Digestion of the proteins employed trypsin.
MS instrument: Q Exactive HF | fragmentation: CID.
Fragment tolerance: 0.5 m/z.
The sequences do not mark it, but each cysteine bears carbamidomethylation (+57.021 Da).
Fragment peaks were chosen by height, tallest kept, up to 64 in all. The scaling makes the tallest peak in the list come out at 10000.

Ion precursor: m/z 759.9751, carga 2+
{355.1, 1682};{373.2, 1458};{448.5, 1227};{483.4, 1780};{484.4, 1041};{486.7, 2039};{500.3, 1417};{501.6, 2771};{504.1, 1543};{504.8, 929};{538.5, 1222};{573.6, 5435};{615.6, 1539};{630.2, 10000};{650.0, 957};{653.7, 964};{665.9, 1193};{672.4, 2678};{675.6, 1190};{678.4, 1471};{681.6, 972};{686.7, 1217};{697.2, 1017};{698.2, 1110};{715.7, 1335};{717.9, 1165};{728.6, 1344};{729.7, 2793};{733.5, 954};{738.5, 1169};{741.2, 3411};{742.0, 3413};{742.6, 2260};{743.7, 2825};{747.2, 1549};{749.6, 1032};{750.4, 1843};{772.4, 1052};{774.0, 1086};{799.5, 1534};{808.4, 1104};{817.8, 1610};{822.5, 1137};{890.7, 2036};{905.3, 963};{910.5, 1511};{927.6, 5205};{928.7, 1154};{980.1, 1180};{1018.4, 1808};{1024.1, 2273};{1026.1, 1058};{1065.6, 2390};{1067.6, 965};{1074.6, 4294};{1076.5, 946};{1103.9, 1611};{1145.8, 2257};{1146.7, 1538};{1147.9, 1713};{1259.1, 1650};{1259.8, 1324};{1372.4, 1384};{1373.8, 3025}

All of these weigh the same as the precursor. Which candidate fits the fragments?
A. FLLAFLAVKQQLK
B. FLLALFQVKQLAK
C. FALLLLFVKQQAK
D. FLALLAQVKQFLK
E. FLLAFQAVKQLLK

E, peptide FLLAFQAVKQLLK.

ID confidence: high
Explained peaks: 630.2 (y11(2+)), 573.6 (y10(2+)), 927.6 (y8), 1074.6 (y9), 501.6 (y4), 1145.8 (y10), 890.7 (b8), 483.4 (y4-H2O), 1259.1 (y11), 373.2 (y3), 728.6 (y6), 1259.8 (b11), 686.7 (y12(2+)), 928.7 (y8 isotope)